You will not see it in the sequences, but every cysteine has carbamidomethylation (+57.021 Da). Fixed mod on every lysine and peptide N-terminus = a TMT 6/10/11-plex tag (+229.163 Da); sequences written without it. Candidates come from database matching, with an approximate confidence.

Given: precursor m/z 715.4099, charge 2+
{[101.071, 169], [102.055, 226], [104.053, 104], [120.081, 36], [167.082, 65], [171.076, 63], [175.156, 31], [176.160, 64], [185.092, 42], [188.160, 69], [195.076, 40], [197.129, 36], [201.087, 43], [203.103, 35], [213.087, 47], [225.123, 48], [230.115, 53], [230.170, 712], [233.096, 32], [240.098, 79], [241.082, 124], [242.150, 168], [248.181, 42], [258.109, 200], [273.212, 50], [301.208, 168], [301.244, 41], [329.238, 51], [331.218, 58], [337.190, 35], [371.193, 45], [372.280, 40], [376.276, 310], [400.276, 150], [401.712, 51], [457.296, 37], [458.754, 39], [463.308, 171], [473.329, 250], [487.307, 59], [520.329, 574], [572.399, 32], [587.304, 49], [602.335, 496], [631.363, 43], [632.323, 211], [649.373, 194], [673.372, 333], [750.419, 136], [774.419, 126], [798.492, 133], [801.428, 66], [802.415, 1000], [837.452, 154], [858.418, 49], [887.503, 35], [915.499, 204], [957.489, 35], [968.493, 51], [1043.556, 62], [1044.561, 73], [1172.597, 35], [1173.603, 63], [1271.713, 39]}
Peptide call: TWDPEVPK
Posterior probability: 55%
Other candidates: none of these, 45%
Observed mass: 1428.805 Da
What each peak is: y1 +K = 376.28 | y2 +P = 473.33 | y3 +V = 572.40 | y5 +PE = 798.49 | b1 +T = 331.22 | b3 +WD = 632.32 | b5 +PE = 858.42 | b6 +V = 957.49 | imm. E = 102.06 | intact tag = 230.17

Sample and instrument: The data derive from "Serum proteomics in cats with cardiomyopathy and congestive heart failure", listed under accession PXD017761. Organism: Felis catus. The study looks for serum protein biomarkers of feline primary cardiomyopathy with congestive heart failure. Serum from cats with cardiomyopathy and congestive heart failure, cats with asymptomatic cardiomyopathy and healthy cats was compared by TMT-based quantitative proteomics. Each run is a TMT sixplex pool of five samples plus a pooled internal standard. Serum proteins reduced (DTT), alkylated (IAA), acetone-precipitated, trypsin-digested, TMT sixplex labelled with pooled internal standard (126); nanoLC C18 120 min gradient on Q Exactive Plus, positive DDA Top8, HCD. Experimental condition: material: serum. Peptides were generated by digestion with trypsin.